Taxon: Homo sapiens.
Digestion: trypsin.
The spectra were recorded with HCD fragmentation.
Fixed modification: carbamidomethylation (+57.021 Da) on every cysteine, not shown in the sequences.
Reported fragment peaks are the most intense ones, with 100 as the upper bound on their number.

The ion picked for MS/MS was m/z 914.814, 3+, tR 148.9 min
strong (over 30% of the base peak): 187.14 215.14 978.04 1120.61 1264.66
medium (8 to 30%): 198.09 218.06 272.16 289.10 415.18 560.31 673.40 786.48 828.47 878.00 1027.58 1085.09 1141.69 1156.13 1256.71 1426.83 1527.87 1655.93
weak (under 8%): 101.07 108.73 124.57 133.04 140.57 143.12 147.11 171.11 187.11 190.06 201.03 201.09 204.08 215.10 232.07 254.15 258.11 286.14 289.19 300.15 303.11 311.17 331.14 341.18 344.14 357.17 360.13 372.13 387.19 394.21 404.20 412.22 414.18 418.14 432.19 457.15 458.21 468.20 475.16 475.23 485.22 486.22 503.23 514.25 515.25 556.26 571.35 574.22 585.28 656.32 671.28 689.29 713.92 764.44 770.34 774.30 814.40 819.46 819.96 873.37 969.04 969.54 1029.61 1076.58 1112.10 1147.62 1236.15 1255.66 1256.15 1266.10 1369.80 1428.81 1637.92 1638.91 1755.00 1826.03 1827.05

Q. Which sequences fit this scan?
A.
1) TLGCAADVEAVQTGLDLLEILRQEK, probability 0.99

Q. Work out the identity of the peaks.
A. y1 at 147.11, y4 at 560.31, y5 at 673.40, y6 at 786.48, y9 at 1141.69, y9 2+ at 571.35, y11 at 1369.80, y12 at 1426.83, y12 2+ at 713.92, y13 at 1527.87, y13 2+ at 764.44, y14 at 1655.93, y14 2+ at 828.47, y15 at 1755.00, y15 2+ at 878.00, y16 at 1826.03, y17 2+ at 978.04, y18 2+ at 1027.58, y19 2+ at 1085.09, y20 2+ at 1120.61, y21 2+ at 1156.13, y22 2+ at 1236.15, y23 2+ at 1264.66, b2 at 215.14, b3 at 272.16, b4 at 432.19, b5 at 503.23, b7 at 689.29, y3-NH3 at 387.19, y14-H2O at 1637.92, y14-NH3 at 1638.91, y14-H2O 2+ at 819.46, y14-NH3 2+ at 819.96, y17-H2O 2+ at 969.04, y17-NH3 2+ at 969.54, y19-NH3 2+ at 1076.58, y20-NH3 2+ at 1112.10, y21-NH3 2+ at 1147.62, y23-H2O 2+ at 1255.66, y23-NH3 2+ at 1256.15, b3-H2O at 254.15, b4-H2O at 414.18, b5-H2O at 485.22, b6-H2O at 556.26, b7-H2O at 671.28, a2 at 187.14, a4 at 404.20, a5 at 475.23, internal LG-CO at 143.12, internal LG at 171.11, internal GC-CO at 190.06, internal EA at 201.09, internal CA-CO at 204.08, internal DV at 215.10, internal GC at 218.06, internal CA at 232.07, internal QE at 258.11, internal ADV at 286.14, internal GCA at 289.10, internal VEA at 300.15, internal CAA at 303.11, internal LGC at 331.14, internal DVE at 344.14, internal GCAA at 360.13, internal ADVE at 415.18, internal CAAD at 418.14, Imm-Q at 101.07, Imm-C(cam) at 133.04